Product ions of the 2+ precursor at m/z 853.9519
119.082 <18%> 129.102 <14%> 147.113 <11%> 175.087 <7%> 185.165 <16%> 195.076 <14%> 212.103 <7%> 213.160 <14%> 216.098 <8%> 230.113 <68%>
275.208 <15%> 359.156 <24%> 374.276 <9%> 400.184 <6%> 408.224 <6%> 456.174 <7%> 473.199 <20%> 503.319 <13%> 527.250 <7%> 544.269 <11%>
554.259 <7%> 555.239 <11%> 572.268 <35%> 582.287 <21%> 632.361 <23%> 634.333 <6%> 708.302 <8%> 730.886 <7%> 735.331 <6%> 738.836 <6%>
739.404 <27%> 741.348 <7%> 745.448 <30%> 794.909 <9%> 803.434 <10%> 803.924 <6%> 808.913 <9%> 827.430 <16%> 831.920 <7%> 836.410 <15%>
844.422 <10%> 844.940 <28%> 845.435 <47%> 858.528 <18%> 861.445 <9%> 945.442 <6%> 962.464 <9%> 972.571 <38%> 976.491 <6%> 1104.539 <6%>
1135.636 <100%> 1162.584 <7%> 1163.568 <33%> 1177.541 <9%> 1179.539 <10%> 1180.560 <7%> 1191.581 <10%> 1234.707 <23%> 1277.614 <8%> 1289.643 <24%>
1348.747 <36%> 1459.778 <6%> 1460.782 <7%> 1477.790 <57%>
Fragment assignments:
m/z 1135.64: y9
m/z 230.11: b2
m/z 1477.79: y12
m/z 845.44: p-NH3++
m/z 972.57: y8
m/z 1348.75: y11
m/z 572.27: b5
m/z 745.45: y6
m/z 844.94: p-H2O++
m/z 739.40: y12++
m/z 359.16: b3
m/z 1234.71: y10
m/z 632.36: y5
m/z 473.20: b4
m/z 858.53: y7
m/z 275.21: y2
m/z 129.10: y1-H2O
m/z 503.32: y4
m/z 555.24: b5-NH3
m/z 544.27: a5
m/z 147.11: y1
m/z 803.43: y13++
m/z 794.91: y13-NH3++
m/z 962.46: b8
m/z 374.28: y3
m/z 456.17: b4-NH3
m/z 212.10: b2-H2O
m/z 730.89: y12-NH3++
m/z 554.26: b5-H2O
m/z 1460.78: y12-H2O iso1
m/z 1459.78: y12-H2O
m/z 735.33: b6
Possible peptides: {"TQENVYNIIEEVKK": 0.99}
Formula: C75H123N19O26 | Precursor mass error: +0.3 ppm | Share of listed intensity explained: 68% | Cleavages seen: 13 of 13

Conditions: Peptide fragmentation: HCD. These are synthetic peptides, not a digest.